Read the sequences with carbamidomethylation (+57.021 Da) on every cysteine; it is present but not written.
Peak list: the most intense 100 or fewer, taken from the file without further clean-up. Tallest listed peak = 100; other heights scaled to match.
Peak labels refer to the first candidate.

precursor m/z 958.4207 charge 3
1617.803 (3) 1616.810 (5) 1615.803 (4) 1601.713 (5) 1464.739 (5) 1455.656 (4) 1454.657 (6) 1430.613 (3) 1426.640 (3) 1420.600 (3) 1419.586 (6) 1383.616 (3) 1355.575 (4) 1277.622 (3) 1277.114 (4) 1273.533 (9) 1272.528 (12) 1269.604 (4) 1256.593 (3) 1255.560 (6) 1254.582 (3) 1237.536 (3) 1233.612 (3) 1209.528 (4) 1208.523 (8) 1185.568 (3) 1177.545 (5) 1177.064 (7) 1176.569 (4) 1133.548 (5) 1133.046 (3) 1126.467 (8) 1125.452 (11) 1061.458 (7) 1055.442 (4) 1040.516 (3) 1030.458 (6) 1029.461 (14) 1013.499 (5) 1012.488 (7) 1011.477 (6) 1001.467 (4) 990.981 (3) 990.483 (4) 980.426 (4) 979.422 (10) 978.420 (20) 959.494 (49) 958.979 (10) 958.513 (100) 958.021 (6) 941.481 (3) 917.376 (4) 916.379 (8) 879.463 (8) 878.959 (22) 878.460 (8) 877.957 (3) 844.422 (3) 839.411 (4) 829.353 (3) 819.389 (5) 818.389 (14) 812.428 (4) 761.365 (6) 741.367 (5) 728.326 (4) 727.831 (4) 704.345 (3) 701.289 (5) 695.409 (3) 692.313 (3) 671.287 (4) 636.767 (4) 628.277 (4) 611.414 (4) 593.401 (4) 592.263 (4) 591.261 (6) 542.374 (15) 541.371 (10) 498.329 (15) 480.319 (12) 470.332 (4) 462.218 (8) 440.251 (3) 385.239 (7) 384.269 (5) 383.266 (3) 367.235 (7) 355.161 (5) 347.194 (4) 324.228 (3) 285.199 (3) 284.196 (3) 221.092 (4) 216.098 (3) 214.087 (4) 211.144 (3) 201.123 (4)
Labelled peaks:
ion	m/z
y3	347.194
y4	462.218
y5	591.261
y6	704.345
y7	761.365
y8	818.389
y9	978.420
y10	1125.452
y11	1272.528
y11^2	636.767
y12	1419.586
b2	201.123
b8	916.379
b9	1029.461
b11	1255.560
b11^2	628.277
b12	1383.616
b12^2	692.313
b13	1454.657
b13^2	727.831
b14	1601.713
y10-CH4SO	1061.458
y11-CH4SO	1208.523
y12-H2O^2	701.289
b11-H2O	1237.536
a9	1001.467
int(PEQ)	355.161
y5 M+1	592.263
y8 M+1	819.389
b8 M+1	917.376
y9 M+1	979.422
y9 M+2	980.426
b9 M+1	1030.458
y11-CH4SO M+1	1209.528
y11 M+1	1273.533
y12 M+1	1420.600
b13 M+1	1455.656
Peptide call: LSQGDYDHLPEQAFFM(ox)CGGIEDAEK - confident
Mass error: +2.9 ppm
Cleavages seen: 15 of 24
Protein's organism: Frankia alni
Neutral mass: 2872.240 Da
Residues the ladder does not order: L1-S2, Q3-H8, P10-E11, A23-K25

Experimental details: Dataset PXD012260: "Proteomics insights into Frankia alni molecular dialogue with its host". Species: Frankia alni ACN14a. The sample: strain: ACN14a. Proteins were proteolysed with trypsin. The data come from Q Exactive.